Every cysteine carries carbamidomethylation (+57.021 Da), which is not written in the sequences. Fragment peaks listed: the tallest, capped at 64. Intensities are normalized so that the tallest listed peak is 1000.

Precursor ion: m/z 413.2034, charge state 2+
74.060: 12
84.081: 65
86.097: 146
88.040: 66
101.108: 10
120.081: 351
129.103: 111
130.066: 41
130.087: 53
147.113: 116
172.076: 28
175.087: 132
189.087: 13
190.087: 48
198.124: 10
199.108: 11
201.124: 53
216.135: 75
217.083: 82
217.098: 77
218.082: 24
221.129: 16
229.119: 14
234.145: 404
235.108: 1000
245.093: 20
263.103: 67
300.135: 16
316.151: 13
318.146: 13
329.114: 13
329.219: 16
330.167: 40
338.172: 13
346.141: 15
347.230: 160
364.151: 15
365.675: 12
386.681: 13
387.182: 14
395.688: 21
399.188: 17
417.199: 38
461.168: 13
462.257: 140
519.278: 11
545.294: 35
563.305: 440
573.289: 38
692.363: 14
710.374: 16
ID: FSEN[Deamidated]ISK
Est. probability: 99%
Theoretical neutral mass: 824.3916 Da
Cleavages seen: 5 of 6
Residues whose order the peaks leave open: F1-S2
Peak identities: 235.108 = b2, 234.145 = y2, 120.081 = immonium F, 347.230 = y3, 86.097 = immonium L/I, 462.257 = y4, 147.113 = y1, 129.103 = y1-H2O, 217.083 = SE internal, 217.098 = b2-H2O, 216.135 = y2-H2O, 84.081 = immonium K-NH3, 130.087 = y1-NH3, 201.124 = IS internal, 573.289 = y5-H2O, 218.082 = SE internal isotope, 329.219 = y3-H2O, 364.151 = b3, 346.141 = b3-H2O, 229.119 = N[Deamidated]I internal, 316.151 = N[Deamidated]IS internal, 189.087 = SE-CO internal, 461.168 = b4-H2O, 101.108 = immonium K

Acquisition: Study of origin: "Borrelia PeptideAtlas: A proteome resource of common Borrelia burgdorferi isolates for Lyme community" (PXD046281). organism=Borreliella burgdorferi. Conditions of this sample: run type: fraction series; strain: B31-5A4; extract: total proteome, high pH reversed-phase fractionation; fraction: fraction 7.